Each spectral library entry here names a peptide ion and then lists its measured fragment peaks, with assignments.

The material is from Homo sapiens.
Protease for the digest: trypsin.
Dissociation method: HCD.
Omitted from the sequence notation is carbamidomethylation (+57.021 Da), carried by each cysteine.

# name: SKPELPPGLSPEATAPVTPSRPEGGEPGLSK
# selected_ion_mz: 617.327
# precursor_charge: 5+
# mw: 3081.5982
# m/z;I(rel);ion
655.840;999;y13++
804.422;804;y16++
706.363;709;y14++
501.303;329;y5+
555.314;277;b5+
129.103;202;y1-H2O+
227.103;201;int PE
340.188;192;int PEL
536.618;177;y16+++
234.145;157;y2+
755.895;141;y15++
298.140;126;int PEA
437.894;121;y13+++ isotope
1006.558;119;b10+
169.134;118;int PV-CO
538.289;117;b5-NH3+
919.524;114;b9+
437.559;114;y13+++
199.108;114;b2-NH3+
1107.548;109;
839.938;108;y17++
197.129;99;int PV
298.176;96;int LSP
530.616;95;
832.417;94;
216.134;94;b2+
452.246;92;
515.766;88;
795.420;84;y16-H2O++
652.357;84;b6+
738.389;83;b15++
694.370;81;
810.378;79;
925.981;77;y19++
1030.530;75;y21-NH3++
326.687;71;b6++
911.424;70;
795.911;67;y16-NH3++
381.178;64;
460.267;64;b9++
496.275;61;
470.223;59;int PEATA
355.198;57;int KPE
805.075;50;
791.429;41;
155.082;38;int PG
516.018;38;
693.021;35;y21+++
697.355;35;y14-H2O++
520.274;35;
921.467;35;
890.459;35;y18++
442.229;34;b4+
471.578;34;
1077.527;34;
539.275;34;
702.874;34;b14++
811.081;33;y25+++
687.018;33;
1039.025;33;y21++
735.369;32;
747.397;32;
557.260;32;
970.480;31;y10+
Match probability: 0.99

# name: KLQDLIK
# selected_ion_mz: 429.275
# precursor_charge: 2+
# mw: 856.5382
# m/z;I(rel);ion
420.761;999;precursor-NH3++
729.447;576;y6+
129.102;506;y1-H2O+
147.112;383;y1+
616.364;301;y5+
711.437;281;b6+
743.438;264;
598.353;181;b5+
373.279;172;y3+
130.086;169;y1-NH3+
672.401;160;
485.272;151;b4+
581.330;95;b5-NH3+
420.264;92;
260.196;85;y2+
357.174;77;int LQD
470.260;76;int LQDL
599.346;73;
683.442;68;a6+
197.164;62;
488.308;59;y4+
694.413;57;b6-NH3+
468.246;54;b4-NH3+
472.283;53;
419.760;51;
185.128;50;
571.354;50;
467.261;48;b4-H2O+
359.025;42;
725.428;38;
242.186;37;b2+
286.176;33;
583.345;33;
157.133;21;
225.158;19;b2-NH3+
729.317;19;
553.335;17;
370.244;16;b3+
666.418;15;
747.875;15;
442.262;14;
353.218;14;b3-NH3+
580.343;14;b5-H2O+
242.149;14;int LQ
199.180;13;
743.563;12;
224.174;12;b2-H2O+
412.251;12;
739.452;12;
570.355;11;a5+
208.952;10;
Match probability: 0.98

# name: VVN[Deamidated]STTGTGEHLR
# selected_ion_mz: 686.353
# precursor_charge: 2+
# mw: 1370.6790
# m/z;I(rel);ion
1173.557;999;y11+
171.151;798;a2+
769.400;730;y7+
870.450;724;y8+
199.146;476;b2+
971.495;391;y9+
1058.533;354;y10+
314.174;352;b3+
587.284;336;y11++
611.338;259;y5+
175.120;201;y1+
425.266;185;y3+
636.817;163;y12++
712.375;152;y6+
529.768;146;y10++
668.336;136;
677.345;69;precursor-H2O++
435.728;66;y8++
401.207;65;b4+
385.174;64;
1155.561;63;y11-H2O+
514.273;55;
627.808;55;y12-H2O++
428.220;53;
1041.515;51;y10-NH3+
203.067;51;int N[Deamidated]S
1137.530;48;
578.284;47;y11-H2O++
288.206;45;y2+
461.243;43;
1013.353;43;
367.166;43;
129.103;41;
956.944;41;
897.223;40;
354.111;34;
268.094;32;
351.131;32;
286.105;31;
226.120;31;
175.073;30;int N[Deamidated]S-CO
271.310;29;
377.152;29;
169.155;26;
215.104;25;int VN[Deamidated]
170.654;25;
183.114;22;
127.565;21;
124.590;18;
123.291;18;
118.868;17;
Match probability: 0.99